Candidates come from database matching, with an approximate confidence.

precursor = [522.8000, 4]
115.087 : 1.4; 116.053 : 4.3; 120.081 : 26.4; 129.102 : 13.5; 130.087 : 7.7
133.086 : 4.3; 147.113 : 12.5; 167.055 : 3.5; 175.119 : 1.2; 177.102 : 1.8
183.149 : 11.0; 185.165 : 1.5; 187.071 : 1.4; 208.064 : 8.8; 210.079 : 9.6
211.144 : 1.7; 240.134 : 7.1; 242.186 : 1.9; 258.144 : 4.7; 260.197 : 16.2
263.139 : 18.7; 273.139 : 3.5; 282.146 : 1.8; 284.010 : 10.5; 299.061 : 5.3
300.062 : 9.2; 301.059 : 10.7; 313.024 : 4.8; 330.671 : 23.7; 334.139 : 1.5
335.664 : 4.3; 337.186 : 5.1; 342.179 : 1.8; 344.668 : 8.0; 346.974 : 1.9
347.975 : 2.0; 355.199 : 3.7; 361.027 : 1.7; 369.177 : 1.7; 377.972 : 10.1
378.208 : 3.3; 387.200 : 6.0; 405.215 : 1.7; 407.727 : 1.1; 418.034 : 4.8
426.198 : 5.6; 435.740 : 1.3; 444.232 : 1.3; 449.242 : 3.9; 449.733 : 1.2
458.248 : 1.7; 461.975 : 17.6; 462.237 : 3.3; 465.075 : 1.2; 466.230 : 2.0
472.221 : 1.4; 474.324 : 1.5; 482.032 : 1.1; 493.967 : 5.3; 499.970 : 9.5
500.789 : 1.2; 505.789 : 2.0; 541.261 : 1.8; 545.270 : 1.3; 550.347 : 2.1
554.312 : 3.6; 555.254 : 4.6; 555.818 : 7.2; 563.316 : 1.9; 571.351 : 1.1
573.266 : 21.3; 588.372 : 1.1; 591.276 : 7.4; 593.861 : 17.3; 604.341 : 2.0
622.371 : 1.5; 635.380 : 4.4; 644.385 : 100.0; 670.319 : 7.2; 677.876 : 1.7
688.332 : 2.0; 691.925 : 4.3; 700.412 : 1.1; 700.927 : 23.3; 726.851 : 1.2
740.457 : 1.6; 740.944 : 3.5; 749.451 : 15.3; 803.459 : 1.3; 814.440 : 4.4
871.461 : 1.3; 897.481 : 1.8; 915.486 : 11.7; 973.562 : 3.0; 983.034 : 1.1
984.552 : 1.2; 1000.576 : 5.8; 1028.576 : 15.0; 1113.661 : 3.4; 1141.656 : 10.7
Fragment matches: imm F at 120.081 | y1-H2O at 129.102 | y1-NH3 at 130.087 | y1 at 147.113 | PI-CO internal at 183.149 | EG internal at 187.071 | PI internal at 211.144 | b2-H2O at 240.134 | y2-H2O at 242.186 | b2 at 258.144 | y2 at 260.197 | EGF internal at 334.139 | b6-H2O++ at 335.664 | b6++ at 344.668 | b3-H2O at 369.177 | b4-H2O at 426.198 | KEGF internal at 462.237 | y4 at 474.324 | y13+++ at 499.970 | y9++ at 550.347 | b5-H2O at 573.266 | y5 at 588.372 | b5 at 591.276 | y10++ at 593.861 | y11-H2O++ at 635.380 | y11++ at 644.385 | b6-H2O at 670.319 | b6 at 688.332 | y12-H2O++ at 691.925 | y12++ at 700.927 | y13-NH3++ at 740.944 | y13++ at 749.451
Rank 1: EKEGFPITSLREINTILK
How sure: very strong
Precursor error: +3.9 ppm

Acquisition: The sample was sourced from Homo sapiens. Proteolysis was carried out with trypsin. Fragment ions were generated by HCD.